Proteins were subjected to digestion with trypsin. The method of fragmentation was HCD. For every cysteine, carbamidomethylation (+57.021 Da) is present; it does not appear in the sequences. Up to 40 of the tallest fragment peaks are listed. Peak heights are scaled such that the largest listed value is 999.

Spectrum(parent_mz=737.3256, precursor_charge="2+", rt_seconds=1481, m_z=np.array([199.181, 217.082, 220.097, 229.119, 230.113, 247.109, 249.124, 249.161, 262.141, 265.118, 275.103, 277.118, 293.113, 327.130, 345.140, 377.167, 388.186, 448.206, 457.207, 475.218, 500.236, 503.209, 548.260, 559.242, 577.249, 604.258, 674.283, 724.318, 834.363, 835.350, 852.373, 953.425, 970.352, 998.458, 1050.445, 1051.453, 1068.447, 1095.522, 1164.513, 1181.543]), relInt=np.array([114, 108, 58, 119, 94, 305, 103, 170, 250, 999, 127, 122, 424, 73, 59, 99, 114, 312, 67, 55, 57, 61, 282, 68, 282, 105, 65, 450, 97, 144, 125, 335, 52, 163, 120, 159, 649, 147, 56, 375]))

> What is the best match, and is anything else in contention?
- EYLDTQFEADDK (0.99)

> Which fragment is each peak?
217.082 [internal DT]; 229.119 [internal LD]; 230.113 [internal TQ]; 249.124 [internal FE-28]; 262.141 [y2]; 265.118 [a2]; 275.103 [b2-18]; 277.118 [internal FE]; 293.113 [b2]; 327.130 [internal DTQ-18]; 345.140 [internal DTQ]; 377.167 [y3]; 388.186 [b3-18]; 448.206 [y4]; 503.209 [b4-18]; 559.242 [y5-18]; 577.249 [y5]; 604.258 [b5-18]; 724.318 [y6]; 834.363 [y7-18]; 835.350 [y7-17]; 852.373 [y7]; 953.425 [y8]; 1050.445 [y9-18]; 1068.447 [y9]; 1164.513 [y10-17]; 1181.543 [y10]

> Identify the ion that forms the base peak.
For m/z 265.118, the assignment is a2: the first 2 residues (EY), charge 1+, minus CO.

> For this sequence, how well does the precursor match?
The mass error is +4.0 ppm, as the calculated m/z is 737.3226.

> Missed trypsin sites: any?
It has none.